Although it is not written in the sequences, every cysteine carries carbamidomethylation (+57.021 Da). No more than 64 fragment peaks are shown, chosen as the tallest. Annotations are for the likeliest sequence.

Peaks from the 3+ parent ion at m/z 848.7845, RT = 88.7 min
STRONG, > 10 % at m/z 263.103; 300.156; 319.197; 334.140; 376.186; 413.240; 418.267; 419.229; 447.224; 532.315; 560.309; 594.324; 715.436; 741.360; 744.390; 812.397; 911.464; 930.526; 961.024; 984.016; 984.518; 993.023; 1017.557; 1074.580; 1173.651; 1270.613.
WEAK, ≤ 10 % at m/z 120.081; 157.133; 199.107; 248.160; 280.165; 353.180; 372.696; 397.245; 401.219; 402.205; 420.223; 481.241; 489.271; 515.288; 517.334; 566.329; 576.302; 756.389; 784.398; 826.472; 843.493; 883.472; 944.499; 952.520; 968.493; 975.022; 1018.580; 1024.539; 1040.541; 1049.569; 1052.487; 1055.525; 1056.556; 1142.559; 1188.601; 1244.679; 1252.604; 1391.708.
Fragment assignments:
248.160	y2 +TK
319.197	y3 +A
418.267	y4 +V
517.334	y5 +V
715.436	y7 +PT
843.493	y8 +Q
930.526	y9 +S
1017.557	y10 +S
1074.580	y11 +G
1173.651	y12 +V
1244.679	y13 +A
944.499	y20(2+)
993.023	y21(2+) +P
1049.569	y22(2+) +L
263.103	b2 +FD
334.140	b3 +A
447.224	b4 +I
560.309	b5 +L
1040.541	b11
826.472	y8-NH3
744.390	y15-NH3(2+)
961.024	y21-CH4SO(2+)
984.016	y21-H2O(2+)
984.518	y21-NH3(2+)
419.229	a4
532.315	a5
199.107	int PT
300.156	int DAI
353.180	int PPGT
397.245	int PTVV
413.240	int DAIL
481.241	int PPGTGA
120.081	imm(F)
Best match: FDAILPPGTGAIM(ox)AVGSSQPTVVATK - 0.99
Theoretical neutral mass: 2543.3305 Da; Error: +0.4 ppm; Bonds covered: 17 of 25; From protein: Dihydrolipoamide acetyltransferase component of pyruvate dehydrogenase complex (KIW84_065047, A0A9D5A927); Position in protein: 396-421; Order not fixed by the main ion series: F1-D2, P7-A11, I12-M13, P20-T21, T25-K26

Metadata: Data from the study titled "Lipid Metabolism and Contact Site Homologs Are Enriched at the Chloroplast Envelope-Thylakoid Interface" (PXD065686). The sample derives from Lathyrus oleraceus. Sample conditions: material: chloroplast membrane fraction; extract: sucrose gradient membrane fraction, in-gel tryptic digest. The peptides result from digestion with trypsin. Mass spectrometer: Orbitrap Eclipse.